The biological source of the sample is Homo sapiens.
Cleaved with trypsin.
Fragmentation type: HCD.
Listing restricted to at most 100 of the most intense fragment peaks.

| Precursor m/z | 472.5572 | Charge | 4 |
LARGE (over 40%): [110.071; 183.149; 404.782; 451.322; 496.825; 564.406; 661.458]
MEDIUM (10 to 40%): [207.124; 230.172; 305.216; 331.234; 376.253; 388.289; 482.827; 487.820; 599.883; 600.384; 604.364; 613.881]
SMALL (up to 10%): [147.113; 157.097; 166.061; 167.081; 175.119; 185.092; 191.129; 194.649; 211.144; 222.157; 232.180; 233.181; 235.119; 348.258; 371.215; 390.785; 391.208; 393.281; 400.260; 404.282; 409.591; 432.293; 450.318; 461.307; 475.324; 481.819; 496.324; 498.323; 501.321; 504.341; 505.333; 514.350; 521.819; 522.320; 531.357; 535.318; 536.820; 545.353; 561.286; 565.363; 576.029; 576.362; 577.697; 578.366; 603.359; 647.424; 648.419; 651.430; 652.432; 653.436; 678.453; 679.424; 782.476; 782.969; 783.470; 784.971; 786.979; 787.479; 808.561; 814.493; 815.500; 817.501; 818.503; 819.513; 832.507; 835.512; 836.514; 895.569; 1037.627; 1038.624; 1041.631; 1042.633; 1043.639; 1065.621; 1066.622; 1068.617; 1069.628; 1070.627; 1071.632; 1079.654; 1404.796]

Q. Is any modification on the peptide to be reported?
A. Yes, a TMTpro tag on the N-terminus, a TMTpro tag on K2 and a TMTpro tag on K9.

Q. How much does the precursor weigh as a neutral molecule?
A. Neutral mass: 1886.200 Da; formula: (m/z − 1.00728) × 4.

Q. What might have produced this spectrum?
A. {"[+304.2071]-AK[+304.2071]PSPHPIK[+304.2071]": 0.99}

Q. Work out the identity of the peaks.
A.
ion	m/z
Imm-H	110.071
int. PS-CO	157.097
int. PS-H2O	167.081
int. PI-CO	183.149
int. PS	185.092
int. PH-CO	207.124
int. PI	211.144
int. PH	235.119
intact tag	305.216
y3^2+	331.234
a1	348.258
b1	376.253
b2^2+	404.782
b6^3+	409.591
y1	451.322
b4-H2O^2+	487.820
b4^2+	496.825
b5^2+	545.353
y2	564.406
b6^2+	613.881
y3	661.458
b2	808.561
y5	895.569
y7	1079.654

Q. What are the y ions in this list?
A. y1, y2, y3, y5 and y7.

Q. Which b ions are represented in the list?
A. b1, b2, b4, b5 and b6.